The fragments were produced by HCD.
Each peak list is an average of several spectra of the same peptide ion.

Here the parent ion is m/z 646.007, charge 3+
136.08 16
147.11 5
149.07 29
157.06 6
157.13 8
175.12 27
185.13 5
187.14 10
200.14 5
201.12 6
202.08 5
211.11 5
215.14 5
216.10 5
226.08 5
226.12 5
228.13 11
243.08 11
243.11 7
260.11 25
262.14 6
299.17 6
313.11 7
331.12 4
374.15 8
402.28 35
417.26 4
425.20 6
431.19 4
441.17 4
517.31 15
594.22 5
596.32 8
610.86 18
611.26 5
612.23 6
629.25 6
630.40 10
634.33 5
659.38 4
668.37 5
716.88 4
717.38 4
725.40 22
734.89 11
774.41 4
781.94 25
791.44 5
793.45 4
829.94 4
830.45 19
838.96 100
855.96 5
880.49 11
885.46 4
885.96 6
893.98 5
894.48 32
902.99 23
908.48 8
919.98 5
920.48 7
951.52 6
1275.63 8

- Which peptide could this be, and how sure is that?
    MQNLNDRLASYLDKVR | 0.99

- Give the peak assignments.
  136.08 = Imm-Y, 157.13 = internal LA-CO, 175.12 = y1+, 185.13 = internal LA, 200.14 = internal NL-CO, 228.13 = internal NL, 243.08 = b2-NH3+, 243.11 = internal QN, 260.11 = b2+, 374.15 = b3+, 402.28 = y3+, 517.31 = y4+, 610.86 = y10++, 630.40 = y5+, 668.37 = y11++, 716.88 = y12-NH3++, 717.38 = y12-NH3++ isotope, 725.40 = y12++, 781.94 = y13++, 793.45 = y6+, 830.45 = y14-NH3++, 838.96 = y14++, 880.49 = y7+, 893.98 = y15-H2O++, 894.48 = y15-NH3++, 902.99 = y15++, 951.52 = y8+

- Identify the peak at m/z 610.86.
  m/z 610.86 is labelled y10++, which refers to the last 10 residues (RLASYLDKVR), charge 2+.

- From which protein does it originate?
  Keratin, type I cytoskeletal 14 (KRT14, P02533), residues 119 to 134; number of other genes with the same peptide: 6.

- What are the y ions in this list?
  y1, y3, y4, y5, y6, y7, y8, y10, y11, y12, y13, y14 and y15.